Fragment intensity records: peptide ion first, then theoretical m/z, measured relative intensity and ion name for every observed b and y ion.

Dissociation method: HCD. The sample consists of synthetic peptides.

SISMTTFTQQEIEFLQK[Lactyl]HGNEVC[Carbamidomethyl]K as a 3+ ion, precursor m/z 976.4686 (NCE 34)
147.113 46 y1
201.123 100 b2
288.155 53 b3
419.196 14 b4

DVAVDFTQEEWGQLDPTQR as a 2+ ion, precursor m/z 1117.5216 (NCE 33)
175.119 42 y1
215.103 36 b2
286.140 54 b3
501.278 100 y4
616.305 16 y5
748.351 13 b7
914.469 21 y8

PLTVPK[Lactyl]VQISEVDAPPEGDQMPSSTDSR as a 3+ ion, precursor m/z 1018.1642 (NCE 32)
175.119 4 y1
211.144 5 b2
262.151 18 y2
312.192 5 b3
354.718 1 b6 2+
375.175 1 y7 2+
377.178 1 y3
404.252 1 b7 2+
411.260 10 b4
468.282 4 b8 2+
478.226 2 y4
508.313 1 b5
524.824 5 b9 2+
562.238 1 y10 2+
565.258 2 y5
652.290 2 y6
703.796 1 y13 2+
708.429 5 b6
749.342 43 y7
752.323 100 y14 2+
787.841 3 y15 2+
807.497 12 b7
872.480 1 b16 2+
880.383 8 y8
894.889 1 y17 2+
935.556 7 b8
1008.441 3 y9
1048.640 5 b9
1123.468 3 y10
1135.672 2 b10
1152.575 1 b21 2+
1180.490 4 y11
1264.715 3 b11
1309.532 1 y12
1338.657 1 b25 2+
1363.783 1 b12
1406.585 2 y13
1439.687 1 b27 2+
1478.810 3 b13
1503.638 22 y14
1549.847 4 b14
1574.675 3 y15
1689.702 3 y16

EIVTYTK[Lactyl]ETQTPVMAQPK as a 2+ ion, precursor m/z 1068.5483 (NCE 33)
147.113 7 y1
243.134 71 b2
244.166 68 y2
342.202 22 b3
372.224 16 y3
443.250 28 b4
443.261 28 y4
574.302 39 y5
606.313 6 b5
770.423 100 y7
871.471 47 y8
999.529 18 y9
1036.520 6 b8
1100.577 62 y10
1229.620 61 y11
1429.736 35 y12
1463.726 9 b12
1530.783 52 y13
1693.835 16 b14
1693.847 16 y14
1794.894 11 y15